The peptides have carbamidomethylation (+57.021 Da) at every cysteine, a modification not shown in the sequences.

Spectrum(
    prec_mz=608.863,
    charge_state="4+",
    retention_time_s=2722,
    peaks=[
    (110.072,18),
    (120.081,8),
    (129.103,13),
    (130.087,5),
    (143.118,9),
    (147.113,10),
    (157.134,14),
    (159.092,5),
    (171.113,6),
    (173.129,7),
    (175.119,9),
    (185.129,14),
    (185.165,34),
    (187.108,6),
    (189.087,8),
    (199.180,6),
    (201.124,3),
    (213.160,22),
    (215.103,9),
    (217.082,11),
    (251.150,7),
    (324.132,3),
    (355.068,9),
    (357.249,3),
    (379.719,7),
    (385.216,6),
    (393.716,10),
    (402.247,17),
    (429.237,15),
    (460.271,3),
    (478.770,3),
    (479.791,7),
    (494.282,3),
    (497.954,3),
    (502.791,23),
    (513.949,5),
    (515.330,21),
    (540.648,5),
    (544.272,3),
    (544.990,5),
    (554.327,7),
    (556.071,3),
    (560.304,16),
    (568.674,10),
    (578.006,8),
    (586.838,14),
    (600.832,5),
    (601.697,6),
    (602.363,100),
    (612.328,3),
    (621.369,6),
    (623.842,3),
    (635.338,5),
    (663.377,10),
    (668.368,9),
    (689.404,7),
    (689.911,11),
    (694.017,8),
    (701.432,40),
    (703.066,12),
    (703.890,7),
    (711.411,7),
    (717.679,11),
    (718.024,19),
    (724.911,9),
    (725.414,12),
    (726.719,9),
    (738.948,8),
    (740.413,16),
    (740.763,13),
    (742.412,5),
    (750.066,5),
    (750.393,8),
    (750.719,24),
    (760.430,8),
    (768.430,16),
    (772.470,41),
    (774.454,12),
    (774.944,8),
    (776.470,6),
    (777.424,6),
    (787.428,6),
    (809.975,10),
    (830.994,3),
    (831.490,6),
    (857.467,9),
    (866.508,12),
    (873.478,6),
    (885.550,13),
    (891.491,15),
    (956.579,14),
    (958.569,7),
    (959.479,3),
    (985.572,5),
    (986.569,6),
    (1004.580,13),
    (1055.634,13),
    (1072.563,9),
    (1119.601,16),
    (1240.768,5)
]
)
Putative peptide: VILHGEHAVVHGKVALAVSLNLR, probability 0.99
Modified residues: none
Calculated monoisotopic mass: 2431.4176 Da
Intensity explained: 49%
Backbone bonds with an ion: 15 of 22
Source protein: Mevalonate kinase (MVK, Q03426)
Residues: 14-36
Neutral mass: 2431.423 Da
Matched peaks: 110.072 Imm-H, 143.118 int AV-CO, 157.134 int AL-CO, 171.113 int AV, 173.129 int SL-CO, 175.119 y1, 185.129 int AL, 185.165 a2, 187.108 int VS, 201.124 int SL, 213.160 b2, 251.150 int LH, 324.132 int HGE, 385.216 y3-NH3, 393.716 b7++, 402.247 y3, 429.237 b8++, 478.770 b9++, 515.330 y4, 554.327 b16+++, 578.006 b17+++, 602.363 y5, 701.432 y6, 703.066 y20+++, 738.948 y14++, 740.763 y21+++, 772.470 y7, 774.454 b15++, 830.994 b16++, 831.490 b16++ M+1, 857.467 b8, 866.508 b17++, 885.550 y8, 956.579 y9, 985.572 y19++, 1240.768 y12

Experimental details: Sample species: Homo sapiens. Cleavage enzyme: trypsin. Peptides were fragmented with HCD.